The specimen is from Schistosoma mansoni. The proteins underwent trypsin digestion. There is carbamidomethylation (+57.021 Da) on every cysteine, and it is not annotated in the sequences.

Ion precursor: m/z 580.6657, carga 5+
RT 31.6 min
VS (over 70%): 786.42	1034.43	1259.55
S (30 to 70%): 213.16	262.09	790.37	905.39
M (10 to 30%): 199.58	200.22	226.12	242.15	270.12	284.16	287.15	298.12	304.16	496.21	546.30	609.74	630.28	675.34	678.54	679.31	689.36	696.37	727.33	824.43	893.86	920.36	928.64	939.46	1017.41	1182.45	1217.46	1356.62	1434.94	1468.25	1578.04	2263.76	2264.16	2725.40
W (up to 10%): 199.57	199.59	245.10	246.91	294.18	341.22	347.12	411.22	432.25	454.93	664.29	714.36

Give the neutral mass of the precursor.
Result 2898.292 Da; calc: (m/z − 1.00728) × 5.

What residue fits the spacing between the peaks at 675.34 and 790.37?
Here the gap is 115.03, a match for aspartate (D) with its residue mass of 115.03.

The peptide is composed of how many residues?
23 amino acid residues.

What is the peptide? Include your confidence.
VIQWCTYHKDDPPPQEDDENKER, 99%

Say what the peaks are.
1034.43: y_8 | 1259.55: y_10 | 262.09: CT internal | 905.39: y_7 | 213.16: b_2 | 790.37: y_6 | 226.12: PQ internal | 675.34: y_5 | 242.15: IQ internal | 1017.41: y_8-NH3 | 546.30: y_4 | 727.33: y_12²⁺ | 496.21: HKDD internal | 630.28: y_10²⁺ | 1356.62: y_11 | 304.16: y_2 | 432.25: y_3 | 664.29: PPPQED internal | 347.12: WC internal | 341.22: b_3

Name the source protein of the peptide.
S-phase kinase-associated protein 1 (G4VGF4), residues 58 to 80.